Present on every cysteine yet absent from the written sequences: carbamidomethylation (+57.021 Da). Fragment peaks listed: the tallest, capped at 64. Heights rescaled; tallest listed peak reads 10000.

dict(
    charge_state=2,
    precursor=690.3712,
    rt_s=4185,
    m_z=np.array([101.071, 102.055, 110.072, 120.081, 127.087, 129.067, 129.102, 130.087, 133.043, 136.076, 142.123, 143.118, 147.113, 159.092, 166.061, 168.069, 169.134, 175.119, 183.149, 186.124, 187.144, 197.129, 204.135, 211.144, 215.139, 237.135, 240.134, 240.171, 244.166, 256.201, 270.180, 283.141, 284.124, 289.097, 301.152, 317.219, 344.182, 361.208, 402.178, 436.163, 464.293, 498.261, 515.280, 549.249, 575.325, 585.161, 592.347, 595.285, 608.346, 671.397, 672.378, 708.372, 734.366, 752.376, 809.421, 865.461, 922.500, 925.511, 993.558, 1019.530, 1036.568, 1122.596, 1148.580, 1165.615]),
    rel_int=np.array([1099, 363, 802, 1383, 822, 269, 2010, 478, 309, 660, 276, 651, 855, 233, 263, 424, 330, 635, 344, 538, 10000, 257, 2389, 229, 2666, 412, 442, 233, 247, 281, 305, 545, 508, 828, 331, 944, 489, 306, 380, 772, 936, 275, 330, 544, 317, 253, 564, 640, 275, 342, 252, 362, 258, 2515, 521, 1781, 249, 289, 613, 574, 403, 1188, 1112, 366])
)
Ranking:
1) (+43.01)-TIEKICQFLGK - uncertain
2) TIEK(+43.01)ICQFLGK - uncertain
Too few site-determining ions to place the modification firmly.
Annotation (top candidate):
- 147.113: y1+
- 204.135: y2+
- 317.219: y3+
- 592.347: y5+
- 752.376: y6+
- 865.461: y7+
- 993.558: y8+
- 1122.596: y9+
- 515.280: b4+
- 129.102: y1-H2O+
- 130.087: y1-NH3+
- 186.124: y2-H2O+
- 575.325: y5-NH3+
- 240.134: b2-H2O+
- 498.261: b4-NH3+
- 402.178: ICQ internal
- 436.163: CQF internal
- 549.249: ICQF internal
- 101.071: Imm-Q
- 102.055: Imm-E
- 120.081: Imm-F
- 133.043: Imm-C(cam)

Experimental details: Origin (species): Homo sapiens. Peptides were generated by digestion with trypsin. Fragmentation | HCD.